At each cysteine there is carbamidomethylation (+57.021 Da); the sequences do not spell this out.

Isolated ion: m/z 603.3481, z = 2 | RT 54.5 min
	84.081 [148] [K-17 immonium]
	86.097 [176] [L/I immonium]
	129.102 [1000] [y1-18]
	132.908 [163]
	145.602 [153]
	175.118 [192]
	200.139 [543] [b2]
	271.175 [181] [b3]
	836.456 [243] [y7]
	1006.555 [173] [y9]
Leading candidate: AKAVLDVFQSK
Confidence: fairly confident
PTMs: none; Formula: C55H92N14O16; Monoisotopic mass: 1204.6816 Da; Mass error: +0.1 ppm; From protein: YajQ family cyclic di-GMP-binding protein (NMQ05_14680, A0ACD4B4C5); Residues whose order the peaks leave open: A1-K2, L5-K11

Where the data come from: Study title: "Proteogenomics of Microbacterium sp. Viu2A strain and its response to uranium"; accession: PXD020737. Sample from Microbacterium sp. Sample details: strain: Viu2A. Digestion was done with trypsin. What were the spectra measured on? Q Exactive HF.